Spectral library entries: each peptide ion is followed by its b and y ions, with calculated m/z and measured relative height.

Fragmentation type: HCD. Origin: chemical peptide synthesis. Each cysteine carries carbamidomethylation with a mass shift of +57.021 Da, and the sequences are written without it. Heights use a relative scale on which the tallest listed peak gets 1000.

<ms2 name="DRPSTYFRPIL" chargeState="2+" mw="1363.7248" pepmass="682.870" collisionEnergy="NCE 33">
<mz>132.102 245.186 272.135 342.239 498.340 512.254 547.306 557.268 560.780 617.322 625.356 645.408 720.331 808.472 867.400 909.519 996.551 1093.604</mz>
<h>20 30 240 70 20 210 80 20 20 100 1000 30 70 40 30 40 40 270</h>
<ion>"y1+" "y2+" "b2+" "y3+" "y4+" "b8++" "y9++" "b5+" "b9++" "b10++" "y10++" "y5+" "b6+" "y6+" "b7+" "y7+" "y8+" "y9+"</ion>
</ms2>

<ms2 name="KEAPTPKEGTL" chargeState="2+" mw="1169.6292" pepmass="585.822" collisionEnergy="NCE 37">
<mz>132.102 233.150 258.145 329.182 419.214 421.735 457.253 469.751 520.275 527.282 547.309 624.335 644.361 745.409 752.430 842.462 881.473 913.499 938.494 1042.542</mz>
<h>60 60 120 270 20 40 10 20 20 110 80 60 1000 110 50 360 20 290 20 80</h>
<ion>"y1+" "y2+" "b2+" "b3+" "y4+" "y8++" "y9++" "b9++" "b10++" "b5+" "y5+" "b6+" "y6+" "y7+" "b7+" "y8+" "b8+" "y9+" "b9+" "y10+"</ion>
</ms2>

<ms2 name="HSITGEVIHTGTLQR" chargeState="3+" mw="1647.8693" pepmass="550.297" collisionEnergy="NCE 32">
<mz>175.119 225.098 303.178 338.182 406.722 416.262 439.230 463.264 487.756 496.251 512.799 517.309 538.280 566.791 574.331 577.320 605.831 617.315 625.294 656.354 673.857 675.378 712.896 724.362 756.412 812.437 837.446 925.521 1024.590 1210.654 1311.702</mz>
<h>127 443 25 89 519 38 38 89 228 38 76 63 468 25 544 13 101 38 291 354 13 1000 329 494 443 709 418 240 76 51 38</h>
<ion>"y1+" "b2+" "y2+" "b3+" "y7++" "y3+" "b4+" "y8++" "b9++" "b5+" "y9++" "y4+" "b10++" "b11++" "y5+" "y10++" "y11++" "b12++" "b6+" "y12++" "b13++" "y6+" "y13++" "b7+" "y14++" "y7+" "b8+" "y8+" "y9+" "y11+" "y12+"</ion>
</ms2>

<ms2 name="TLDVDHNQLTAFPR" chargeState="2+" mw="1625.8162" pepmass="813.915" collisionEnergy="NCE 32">
<mz>175.119 215.139 272.172 330.166 419.240 429.234 490.277 542.288 544.261 591.325 599.802 649.336 681.320 704.409 706.849 763.392 795.363 832.468 923.422 946.510 1036.506 1083.569 1137.553 1198.596 1208.591 1297.665 1355.659 1412.692</mz>
<h>155 345 517 724 259 52 259 638 103 483 259 310 190 379 552 155 172 483 155 1000 86 552 34 638 86 103 86 276</h>
<ion>"y1+" "b2+" "y2+" "b3+" "y3+" "b4+" "y4+" "y9++" "b5+" "y5+" "y10++" "y11++" "b6+" "y6+" "y12++" "y13++" "b7+" "y7+" "b8+" "y8+" "b9+" "y9+" "b10+" "y10+" "b11+" "y11+" "b12+" "y12+"</ion>
</ms2>

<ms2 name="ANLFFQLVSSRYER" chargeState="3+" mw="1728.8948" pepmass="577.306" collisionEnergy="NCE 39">
<mz>175.119 186.087 299.171 304.162 312.167 355.683 399.199 448.733 467.225 505.275 569.304 642.838 710.358 716.373 721.367 772.915 829.936 896.458 1009.543</mz>
<h>930 1000 170 50 30 20 60 90 70 200 390 1000 30 780 20 260 30 50 40</h>
<ion>"y1+" "b2+" "b3+" "y2+" "y4++" "y5++" "y6++" "y7++" "y3+" "y8++" "y9++" "y10++" "y5+" "y11++" "b6+" "y12++" "y13++" "y7+" "y8+"</ion>
</ms2>

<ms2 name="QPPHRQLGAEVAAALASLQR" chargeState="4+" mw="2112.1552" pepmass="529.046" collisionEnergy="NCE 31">
<mz>175.119 226.119 287.669 303.178 344.211 416.262 503.294 557.791 574.331 607.325 642.844 678.363 687.415 713.881 758.452 770.423 829.489</mz>
<h>100 10 20 130 40 180 780 130 1000 150 290 330 290 220 130 20 60</h>
<ion>"y1+" "b2+" "y5++" "y2+" "y6++" "y3+" "y4+" "b10++" "y5+" "b11++" "b12++" "b13++" "y6+" "b14++" "y7+" "b15++" "y8+"</ion>
</ms2>

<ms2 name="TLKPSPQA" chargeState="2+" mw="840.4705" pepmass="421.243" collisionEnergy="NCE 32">
<mz>215.139 218.114 264.163 312.689 315.166 343.234 402.198 440.287 499.251 527.319 624.372 627.346 740.430 752.430</mz>
<h>430 60 40 140 540 80 90 150 130 1000 90 630 70 40</h>
<ion>"b2+" "y2+" "b5++" "b6++" "y3+" "b3+" "y4+" "b4+" "y5+" "b5+" "b6+" "y6+" "y7+" "b7+"</ion>
</ms2>

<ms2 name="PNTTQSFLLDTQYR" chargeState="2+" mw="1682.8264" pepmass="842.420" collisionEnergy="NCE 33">
<mz>175.119 212.103 313.151 338.182 414.198 466.241 542.257 567.289 629.289 682.315 776.357 795.400 889.441 908.484 1055.552 1117.552 1142.584 1270.643 1371.690 1472.738 1586.781</mz>
<h>170 890 520 100 120 90 110 860 60 490 30 590 30 680 570 20 1000 460 370 270 80</h>
<ion>"y1+" "b2+" "b3+" "y2+" "b4+" "y3+" "b5+" "y4+" "b6+" "y5+" "b7+" "y6+" "b8+" "y7+" "y8+" "b10+" "y9+" "y10+" "y11+" "y12+" "y13+"</ion>
</ms2>

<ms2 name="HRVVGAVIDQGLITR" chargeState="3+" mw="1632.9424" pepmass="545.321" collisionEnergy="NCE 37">
<mz>175.119 246.656 275.166 276.167 294.167 310.685 360.219 389.251 393.236 416.761 474.275 492.304 502.335 549.326 559.356 566.815 620.363 621.364 687.415 719.431 802.442 832.515 915.526 947.542 1014.594</mz>
<h>240 20 90 140 60 360 190 210 20 20 90 30 120 150 650 20 1000 220 590 920 750 70 250 130 20</h>
<ion>"y1+" "b4++" "b5++" "y2+" "b2+" "b6++" "b7++" "y3+" "b3+" "b8++" "b9++" "b4+" "y4+" "b5+" "y5+" "b11++" "b6+" "y12++" "y6+" "b7+" "y7+" "b8+" "y8+" "b9+" "y9+"</ion>
</ms2>

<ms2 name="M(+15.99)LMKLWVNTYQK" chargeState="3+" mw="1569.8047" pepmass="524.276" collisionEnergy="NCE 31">
<mz>147.113 261.127 275.171 327.166 392.167 410.216 438.235 459.751 520.262 526.282 539.282 590.330 633.346 653.325 655.850 712.392 752.394 819.426 918.494 938.473 1051.557</mz>
<h>220 160 230 20 120 90 260 50 60 80 370 170 200 1000 160 60 440 220 70 300 230</h>
<ion>"y1+" "b2+" "y2+" "y5++" "b3+" "b6++" "y3+" "b7++" "b4+" "y8++" "y4+" "y9++" "b5+" "y5+" "y10++" "y11++" "y6+" "b6+" "b7+" "y7+" "y8+"</ion>
</ms2>

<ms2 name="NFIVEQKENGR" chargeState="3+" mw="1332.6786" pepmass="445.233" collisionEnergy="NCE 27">
<mz>175.119 232.140 262.119 302.164 346.183 375.203 430.715 475.226 480.249 536.791 603.321 610.325 731.379 860.422 959.490</mz>
<h>20 20 130 20 70 70 210 160 1000 680 120 120 110 130 30</h>
<ion>"y1+" "y2+" "b2+" "y5++" "y3+" "b3+" "y7++" "y4+" "y8++" "y9++" "y5+" "y10++" "y6+" "y7+" "y8+"</ion>
</ms2>

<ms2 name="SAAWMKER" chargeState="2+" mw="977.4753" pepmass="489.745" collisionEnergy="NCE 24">
<mz>159.076 175.119 230.114 304.162 375.192 410.710 416.193 432.257 446.229 547.233 563.297 749.376 804.371 820.413</mz>
<h>330 100 170 100 390 1000 120 240 230 40 660 540 50 410</h>
<ion>"b2+" "y1+" "b3+" "y2+" "y5++" "y6++" "b4+" "y3+" "y7++" "b5+" "y4+" "y5+" "b7+" "y6+"</ion>
</ms2>